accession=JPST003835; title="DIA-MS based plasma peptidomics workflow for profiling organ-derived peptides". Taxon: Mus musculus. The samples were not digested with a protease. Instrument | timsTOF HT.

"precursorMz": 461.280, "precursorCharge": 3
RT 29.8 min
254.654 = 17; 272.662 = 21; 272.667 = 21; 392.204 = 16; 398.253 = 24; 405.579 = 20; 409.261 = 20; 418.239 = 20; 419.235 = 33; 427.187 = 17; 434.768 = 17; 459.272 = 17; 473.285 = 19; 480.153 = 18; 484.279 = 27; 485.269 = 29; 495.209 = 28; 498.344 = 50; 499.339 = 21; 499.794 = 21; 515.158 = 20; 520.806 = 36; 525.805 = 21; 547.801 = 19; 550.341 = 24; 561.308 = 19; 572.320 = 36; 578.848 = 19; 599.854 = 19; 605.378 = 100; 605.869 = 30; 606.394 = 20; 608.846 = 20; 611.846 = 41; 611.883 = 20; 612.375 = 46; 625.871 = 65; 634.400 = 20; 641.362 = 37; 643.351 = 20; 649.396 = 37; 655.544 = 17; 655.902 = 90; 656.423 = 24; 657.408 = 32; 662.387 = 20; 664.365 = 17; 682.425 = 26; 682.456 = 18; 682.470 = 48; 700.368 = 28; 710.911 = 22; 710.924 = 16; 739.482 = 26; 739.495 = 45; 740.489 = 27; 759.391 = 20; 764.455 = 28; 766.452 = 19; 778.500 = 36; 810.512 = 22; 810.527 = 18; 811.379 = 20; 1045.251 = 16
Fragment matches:
| m/z | ion |
|---|---|
| 498.344 | y4 |
| 682.456 | y6 +AL |
| 739.482 | y7 +G |
| 810.527 | y8 +A |
| 605.378 | y12²⁺ |
| 655.902 | y13²⁺ +T |
| 572.320 | b6 |
| 643.351 | b7 +A |
| 700.368 | b8 +G |
| 520.806 | b11²⁺ +ALR |
| 625.871 | b13²⁺ +PL |
| 398.253 | int. GALR |
Plausible peptides:
* ATSRGVAGALRPLL [confident]
Modifications: none; Matched intensity: 29%; Cleavages seen: 8 of 13; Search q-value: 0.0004; Taxon: Mus musculus; Observed mass: 1380.818 Da